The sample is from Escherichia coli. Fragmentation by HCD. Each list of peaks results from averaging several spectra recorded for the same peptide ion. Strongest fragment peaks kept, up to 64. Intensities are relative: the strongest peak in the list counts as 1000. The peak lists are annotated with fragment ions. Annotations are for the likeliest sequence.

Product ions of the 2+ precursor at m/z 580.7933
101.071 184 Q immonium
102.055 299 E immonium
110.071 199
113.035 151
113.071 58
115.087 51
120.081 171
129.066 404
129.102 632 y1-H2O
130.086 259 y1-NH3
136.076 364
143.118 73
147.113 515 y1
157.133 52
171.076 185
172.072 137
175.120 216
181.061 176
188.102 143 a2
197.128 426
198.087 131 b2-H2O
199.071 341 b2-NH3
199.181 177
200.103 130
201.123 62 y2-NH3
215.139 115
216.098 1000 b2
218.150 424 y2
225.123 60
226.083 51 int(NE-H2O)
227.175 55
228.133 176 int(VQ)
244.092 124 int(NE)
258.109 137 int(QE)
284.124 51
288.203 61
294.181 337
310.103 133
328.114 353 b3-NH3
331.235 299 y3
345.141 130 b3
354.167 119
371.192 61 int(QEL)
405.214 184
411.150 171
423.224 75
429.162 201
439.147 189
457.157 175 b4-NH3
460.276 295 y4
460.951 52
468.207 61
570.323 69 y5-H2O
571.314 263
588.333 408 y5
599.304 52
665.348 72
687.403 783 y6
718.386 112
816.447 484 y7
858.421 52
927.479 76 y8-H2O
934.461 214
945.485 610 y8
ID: TNEEVQELAK
Posterior probability: 0.99
Modifications: none
Molecular formula: C48H81N13O20
Calculated mass: 1159.5721 Da
Intensity explained: 59%
Bonds covered: 8 of 9
Taxon: Escherichia coli